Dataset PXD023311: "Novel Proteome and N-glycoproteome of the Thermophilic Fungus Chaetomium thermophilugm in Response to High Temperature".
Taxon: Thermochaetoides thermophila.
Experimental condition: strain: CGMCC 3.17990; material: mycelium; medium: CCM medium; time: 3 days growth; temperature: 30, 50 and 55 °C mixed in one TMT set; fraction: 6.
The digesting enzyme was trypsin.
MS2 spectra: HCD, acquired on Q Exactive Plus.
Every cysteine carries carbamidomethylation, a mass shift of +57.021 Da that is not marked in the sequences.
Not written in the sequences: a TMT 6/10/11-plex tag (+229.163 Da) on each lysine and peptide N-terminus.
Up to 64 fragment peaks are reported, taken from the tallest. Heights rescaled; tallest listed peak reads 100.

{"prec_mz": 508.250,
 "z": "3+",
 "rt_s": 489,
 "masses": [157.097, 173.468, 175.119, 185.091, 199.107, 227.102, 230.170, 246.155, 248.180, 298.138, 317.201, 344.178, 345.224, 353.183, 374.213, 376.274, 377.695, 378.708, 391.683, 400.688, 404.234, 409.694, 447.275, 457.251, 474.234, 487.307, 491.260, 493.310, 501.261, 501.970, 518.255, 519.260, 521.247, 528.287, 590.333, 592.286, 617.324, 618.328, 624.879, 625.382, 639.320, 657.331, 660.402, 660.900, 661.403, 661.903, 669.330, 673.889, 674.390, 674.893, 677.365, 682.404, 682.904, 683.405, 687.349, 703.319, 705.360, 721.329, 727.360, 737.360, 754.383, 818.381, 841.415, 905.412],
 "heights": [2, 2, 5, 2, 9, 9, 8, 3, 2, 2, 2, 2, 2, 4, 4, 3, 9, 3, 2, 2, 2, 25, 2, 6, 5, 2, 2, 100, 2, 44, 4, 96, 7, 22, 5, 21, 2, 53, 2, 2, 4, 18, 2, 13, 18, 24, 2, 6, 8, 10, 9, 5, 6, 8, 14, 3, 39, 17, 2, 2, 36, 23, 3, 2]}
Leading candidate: SSDVSPEAM[Oxidation]QAR
P(correct): 0.99
Other contenders: none close
Mods: oxidation on M9; Calculated mass: 1521.7296 Da; Explained intensity: 61%; Backbone bonds with an ion: 11 of 11; Stretches of unproven order: none
Peaks accounted for:
| m/z | ion |
|---|---|
| 175.119 | y1 |
| 246.155 | y2 |
| 374.213 | y3 |
| 521.247 | y4 |
| 592.286 | y5 |
| 721.329 | y6 |
| 818.381 | y7 |
| 409.694 | y7++ |
| 905.412 | y8 |
| 317.201 | b1 |
| 404.234 | b2 |
| 519.260 | b3 |
| 618.328 | b4 |
| 705.360 | b5 |
| 457.251 | y4-CH4SO |
| 528.287 | y5-CH4SO |
| 657.331 | y6-CH4SO |
| 703.319 | y6-H2O |
| 754.383 | y7-CH4SO |
| 377.695 | y7-CH4SO++ |
| 400.688 | y7-H2O++ |
| 841.415 | y8-CH4SO |
| 687.349 | b5-H2O |
| 491.260 | a3 |
| 590.333 | a4 |
| 677.365 | a5 |
| 157.097 | internal SP-CO |
| 185.091 | internal SP |
| 199.107 | internal PE-CO |
| 227.102 | internal PE |
| 298.138 | internal PEA |
| 230.170 | whole tag |